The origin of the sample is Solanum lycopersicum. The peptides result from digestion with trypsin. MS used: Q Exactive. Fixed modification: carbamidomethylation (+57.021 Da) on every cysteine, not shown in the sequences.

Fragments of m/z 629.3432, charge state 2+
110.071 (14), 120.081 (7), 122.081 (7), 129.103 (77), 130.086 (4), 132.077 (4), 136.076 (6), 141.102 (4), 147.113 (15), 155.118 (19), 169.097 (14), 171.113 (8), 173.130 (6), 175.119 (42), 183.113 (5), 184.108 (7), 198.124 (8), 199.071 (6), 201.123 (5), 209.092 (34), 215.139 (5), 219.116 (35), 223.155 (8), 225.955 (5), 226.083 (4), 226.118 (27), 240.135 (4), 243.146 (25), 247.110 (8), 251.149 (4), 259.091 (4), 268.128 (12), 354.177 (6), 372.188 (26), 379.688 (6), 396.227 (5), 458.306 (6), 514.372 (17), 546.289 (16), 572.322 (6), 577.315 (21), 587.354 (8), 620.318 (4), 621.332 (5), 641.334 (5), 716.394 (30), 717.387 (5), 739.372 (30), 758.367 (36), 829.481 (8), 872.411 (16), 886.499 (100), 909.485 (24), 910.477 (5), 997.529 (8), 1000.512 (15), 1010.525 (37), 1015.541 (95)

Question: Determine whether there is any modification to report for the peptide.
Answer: Negative.

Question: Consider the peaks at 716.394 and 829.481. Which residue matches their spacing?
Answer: Taking the difference yields 113.087, in agreement with leucine or isoleucine (L/I), residue mass 113.084.

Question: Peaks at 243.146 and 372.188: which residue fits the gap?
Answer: The gap is 129.042, which matches glutamate (E), residue mass 129.043.

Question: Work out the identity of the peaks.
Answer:
175.119	y1
458.306	y4
587.354	y5
716.394	y6
829.481	y7
886.499	y8
1015.541	y9
572.322	y10^2
243.146	b2
372.188	b3
997.529	y9-H2O
226.118	b2-NH3
354.177	b3-H2O

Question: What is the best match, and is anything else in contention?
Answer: NKEGIEEVIAR [99%]

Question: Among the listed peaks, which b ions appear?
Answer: b2 and b3.

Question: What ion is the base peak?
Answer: The ion y8 gives the peak at m/z 886.499; it corresponds to the last 8 residues (GIEEVIAR), charge 1+.